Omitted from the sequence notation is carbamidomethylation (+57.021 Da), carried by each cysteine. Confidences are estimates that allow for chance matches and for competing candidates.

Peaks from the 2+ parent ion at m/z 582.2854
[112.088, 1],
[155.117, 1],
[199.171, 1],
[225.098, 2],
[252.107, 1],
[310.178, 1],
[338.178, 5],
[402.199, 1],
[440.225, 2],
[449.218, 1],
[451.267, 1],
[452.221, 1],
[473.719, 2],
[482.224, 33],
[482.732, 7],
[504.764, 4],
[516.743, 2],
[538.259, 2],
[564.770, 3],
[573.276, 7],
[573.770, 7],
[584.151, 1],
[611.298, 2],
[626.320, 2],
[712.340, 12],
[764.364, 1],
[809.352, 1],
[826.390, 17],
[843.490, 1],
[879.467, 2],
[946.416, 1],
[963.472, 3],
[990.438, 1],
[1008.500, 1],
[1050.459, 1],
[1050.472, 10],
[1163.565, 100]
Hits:
* LSHNTCIYR (prob. 0.99)
Mods: only the fixed ones | Calculated monoisotopic mass: 1162.5553 Da | Precursor mass error: +0.8 ppm | Matched intensity: 43% | Neutral mass: 1162.556 Da
Fragment assignments:
m/z 225.098: int(SH)
m/z 252.107: int(HN)
m/z 338.178: b3
m/z 451.267: y3
m/z 452.221: b4
m/z 473.719: y7-NH3 2+
m/z 482.224: y7 2+
m/z 516.743: y8-H2O 2+
m/z 573.276: p-H2O 2+
m/z 573.770: p-NH3 2+
m/z 611.298: y4
m/z 712.340: y5
m/z 809.352: b7-NH3
m/z 826.390: b7
m/z 946.416: y7-NH3
m/z 1050.472: y8

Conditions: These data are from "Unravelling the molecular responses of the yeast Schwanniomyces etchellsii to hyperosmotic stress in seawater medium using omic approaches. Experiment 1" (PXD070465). The sample: organism: Schwanniomyces etchellsii; strain: CECT 11406; material: yeast cells. Proteins were digested with trypsin. Analysis was carried out on TripleTOF 6600+.